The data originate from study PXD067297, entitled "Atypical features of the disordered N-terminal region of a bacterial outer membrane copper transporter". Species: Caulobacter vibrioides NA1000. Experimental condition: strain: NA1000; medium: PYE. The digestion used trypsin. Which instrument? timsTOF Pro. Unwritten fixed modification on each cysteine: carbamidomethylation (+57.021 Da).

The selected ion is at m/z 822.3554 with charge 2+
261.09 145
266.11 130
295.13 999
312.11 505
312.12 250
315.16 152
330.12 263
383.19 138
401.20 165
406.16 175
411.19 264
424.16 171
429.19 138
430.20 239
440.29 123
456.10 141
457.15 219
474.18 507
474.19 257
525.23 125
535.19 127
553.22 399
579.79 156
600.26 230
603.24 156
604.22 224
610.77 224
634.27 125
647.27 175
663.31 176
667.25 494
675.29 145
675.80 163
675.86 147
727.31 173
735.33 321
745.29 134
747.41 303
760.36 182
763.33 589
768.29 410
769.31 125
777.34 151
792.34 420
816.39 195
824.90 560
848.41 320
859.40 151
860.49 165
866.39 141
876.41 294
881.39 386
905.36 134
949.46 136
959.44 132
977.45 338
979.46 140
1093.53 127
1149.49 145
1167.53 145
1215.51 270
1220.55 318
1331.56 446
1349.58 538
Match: EEAVGGGYLTNEEFE, firm
Modifications: none
Theoretical neutral mass: 1642.6999 Da
Error: -2.2 ppm
Bond coverage: 8 of 14
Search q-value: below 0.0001
Observed mass: 1642.696 Da
Termini: one end was not made by the enzyme
Residues the ladder does not order: E1-V4, F14-E15
Annotation: y2+ at 295.13 | b3-H2O+ at 312.12 | y3-H2O+ at 406.16 | b4-H2O+ at 411.19 | y3+ at 424.16 | b4+ at 429.19 | int TNEE at 474.18 | b6-H2O+ at 525.23 | y4+ at 553.22 | b7+ at 600.26 | y5+ at 667.25 | a8+ at 735.33 | b8+ at 763.33 | y6+ at 768.29 | a9+ at 848.41 | b9+ at 876.41 | y7+ at 881.39 | a10+ at 949.46 | b10-H2O+ at 959.44 | b10+ at 977.45 | y11+ at 1215.51 | b12+ at 1220.55 | b13-H2O+ at 1331.56 | b13+ at 1349.58